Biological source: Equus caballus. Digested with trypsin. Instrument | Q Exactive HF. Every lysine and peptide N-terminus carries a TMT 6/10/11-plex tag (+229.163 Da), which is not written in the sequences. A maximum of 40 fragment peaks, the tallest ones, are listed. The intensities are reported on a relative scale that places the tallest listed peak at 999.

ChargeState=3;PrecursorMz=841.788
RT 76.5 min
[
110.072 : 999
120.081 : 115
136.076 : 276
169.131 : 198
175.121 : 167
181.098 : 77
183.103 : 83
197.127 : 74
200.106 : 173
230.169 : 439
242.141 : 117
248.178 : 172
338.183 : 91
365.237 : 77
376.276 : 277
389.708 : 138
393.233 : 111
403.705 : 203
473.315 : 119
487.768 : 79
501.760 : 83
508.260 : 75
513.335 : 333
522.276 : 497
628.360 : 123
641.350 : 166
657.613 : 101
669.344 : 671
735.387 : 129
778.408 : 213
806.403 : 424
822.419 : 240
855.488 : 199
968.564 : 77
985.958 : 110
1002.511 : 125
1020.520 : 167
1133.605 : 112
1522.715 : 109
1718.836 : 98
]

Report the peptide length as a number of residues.
Its length is 19 residues.

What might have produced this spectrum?
YDLNSPTLYSTAIGAVDHK
Posterior probability: 0.99

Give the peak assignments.
- 376.276: y1
- 513.335: y2
- 628.360: y3
- 855.488: y6
- 968.564: y7
- 393.233: b1
- 508.260: b2
- 735.387: b4
- 822.419: b5
- 1020.520: b7
- 1133.605: b8
- 1002.511: b7-H2O
- 365.237: a1
- 110.072: imm. H
- 136.076: imm. Y
- 230.169: tag ion

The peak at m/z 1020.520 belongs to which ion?
That peak, m/z 1020.520, is b7: the first 7 residues (YDLNSPT), charge 1+.

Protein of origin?
Apolipoprotein B (APOB, A0A3Q2HRX3), residues 3454 to 3472 (other genes whose proteins hold it: 1).

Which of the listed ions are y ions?
y1, y2, y3, y6 and y7.